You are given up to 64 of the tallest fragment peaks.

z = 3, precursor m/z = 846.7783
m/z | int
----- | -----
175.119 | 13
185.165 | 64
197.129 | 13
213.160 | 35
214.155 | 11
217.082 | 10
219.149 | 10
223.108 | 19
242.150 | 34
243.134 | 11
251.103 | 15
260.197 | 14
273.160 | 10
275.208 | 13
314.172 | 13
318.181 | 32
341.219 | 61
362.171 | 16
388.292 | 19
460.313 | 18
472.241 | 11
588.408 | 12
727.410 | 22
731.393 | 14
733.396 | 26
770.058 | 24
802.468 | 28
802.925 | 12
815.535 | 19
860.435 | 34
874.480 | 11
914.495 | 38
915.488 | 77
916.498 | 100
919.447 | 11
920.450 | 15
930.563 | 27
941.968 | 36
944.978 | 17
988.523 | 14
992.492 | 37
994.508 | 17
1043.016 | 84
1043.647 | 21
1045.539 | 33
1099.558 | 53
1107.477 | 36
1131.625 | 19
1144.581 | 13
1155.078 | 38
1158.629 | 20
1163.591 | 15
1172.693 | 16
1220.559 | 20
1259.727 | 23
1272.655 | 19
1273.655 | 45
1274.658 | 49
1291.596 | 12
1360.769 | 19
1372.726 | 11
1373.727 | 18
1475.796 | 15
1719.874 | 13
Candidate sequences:
1. VLQLTTYDEDTSELDNLTVLKK (99%)
Molecular formula: C111H184N26O41 | Mass error: +0.7 ppm | Bonds covered: 17 of 21 | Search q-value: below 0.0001 | Protein: Vinculin (Vinc, O46037) | Stretches of unproven order: V1-L2, N16-L17, T18-V19
What each peak is: 185.165 -> a2, 213.160 -> b2, 214.155 -> internal LQ-CO, 217.082 -> internal DT, 242.150 -> internal LQ, 243.134 -> internal EL, 275.208 -> y2, 341.219 -> b3, 388.292 -> y3, 588.408 -> y5, 802.925 -> y14++, 815.535 -> y7, 860.435 -> y15++, 930.563 -> y8, 941.968 -> y16++, 992.492 -> y17++, 1043.016 -> y18++, 1043.647 -> y9, 1099.558 -> y19++, 1155.078 -> y20-NH3++, 1163.591 -> y20++, 1172.693 -> y10, 1259.727 -> y11, 1360.769 -> y12, 1475.796 -> y13, 1719.874 -> y15

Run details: Sample from Drosophila melanogaster. Sample details: strain: S2R+; material: cells; genotype: control knockdown (lacZ dsRNA). Digest: trypsin. How were the spectra acquired? On Q Exactive Plus, using HCD.